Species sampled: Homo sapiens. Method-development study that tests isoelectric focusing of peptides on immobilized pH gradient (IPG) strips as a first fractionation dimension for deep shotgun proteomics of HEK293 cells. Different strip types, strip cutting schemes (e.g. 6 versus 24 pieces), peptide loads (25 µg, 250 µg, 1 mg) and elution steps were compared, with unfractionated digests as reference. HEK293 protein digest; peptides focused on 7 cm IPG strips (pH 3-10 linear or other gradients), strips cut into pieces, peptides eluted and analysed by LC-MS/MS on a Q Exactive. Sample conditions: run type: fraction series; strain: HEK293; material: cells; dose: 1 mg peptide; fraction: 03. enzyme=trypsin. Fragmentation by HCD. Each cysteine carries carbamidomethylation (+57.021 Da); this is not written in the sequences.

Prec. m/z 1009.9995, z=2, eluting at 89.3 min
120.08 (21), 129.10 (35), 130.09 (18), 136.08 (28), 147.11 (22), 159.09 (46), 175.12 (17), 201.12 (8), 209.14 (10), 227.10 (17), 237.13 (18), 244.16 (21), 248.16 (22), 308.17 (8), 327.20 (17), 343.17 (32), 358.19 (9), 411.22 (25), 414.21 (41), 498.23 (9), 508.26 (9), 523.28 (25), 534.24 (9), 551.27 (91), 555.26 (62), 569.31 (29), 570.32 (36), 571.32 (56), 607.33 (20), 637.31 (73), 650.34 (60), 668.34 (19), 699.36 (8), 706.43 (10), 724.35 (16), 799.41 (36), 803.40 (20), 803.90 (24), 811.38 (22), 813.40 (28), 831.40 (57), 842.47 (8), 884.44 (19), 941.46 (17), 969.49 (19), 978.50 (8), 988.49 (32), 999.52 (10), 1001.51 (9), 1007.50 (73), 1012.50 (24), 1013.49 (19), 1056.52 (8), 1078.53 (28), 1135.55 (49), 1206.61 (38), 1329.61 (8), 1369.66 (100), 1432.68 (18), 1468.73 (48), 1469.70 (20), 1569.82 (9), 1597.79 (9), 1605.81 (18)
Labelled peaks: 147.11 [y1 +K]; 248.16 [y2 +T]; 411.22 [y3 +Y]; 637.31 [y5 +PE]; 724.35 [y6 +S]; 811.38 [y7 +S]; 1007.50 [y9 +PV]; 1078.53 [y10 +A]; 1135.55 [y11 +G]; 1206.61 [y12 +A]; 1369.66 [y13 +Y]; 1468.73 [y14 +V]; 803.40 [y15^2 +H]; 343.17 [b2 +(+43.01)-LW]; 414.21 [b3 +A]; 551.27 [b4 +H]; 650.34 [b5 +V]; 813.40 [b6 +Y]; 884.44 [b7 +A]; 941.46 [b8 +G]; 1012.50 [b9 +A]; 130.09 [y1-NH3]; 129.10 [a1]; 523.28 [a4]; 209.14 [internal HV-CO]; 227.10 [internal PE]; 237.13 [internal HV]; 308.17 [internal AHV]; 136.08 [Imm-Y]; 159.09 [Imm-W]; 803.90 [y15^2 isotope]
Possible identities:
1) (+43.01)-LWAHVYAGAPVSSPEYTK, very strong
Share of listed intensity explained: 62% | Bonds covered: 14 of 17 | From protein: Ubiquitin-conjugating enzyme E2 K (UBE2K, P61086) | Taxon: Homo sapiens | Observed mass: 2017.984 Da | Residues the ladder does not order: L1-W2, P10-V11, P14-E15